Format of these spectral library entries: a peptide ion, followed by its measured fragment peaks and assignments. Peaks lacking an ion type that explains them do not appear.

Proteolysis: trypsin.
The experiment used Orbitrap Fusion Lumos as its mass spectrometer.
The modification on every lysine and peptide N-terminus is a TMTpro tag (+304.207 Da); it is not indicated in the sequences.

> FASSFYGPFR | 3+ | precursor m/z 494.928
120.080; 1000 (imm. F)
136.075; 430 (imm. Y)
175.118; 203 (y1)
305.213; 204 (cleaved tag)
419.238; 222 (y3)
452.283; 339 (b1)
459.234; 223 (y4-17)
476.260; 715 (y4)
523.317; 241 (b2)
610.348; 194 (b3)
639.324; 953 (y5)
669.388; 207 (a4)
679.370; 414 (b4-18)
697.382; 434 (b4)
Chance of being right: 0.99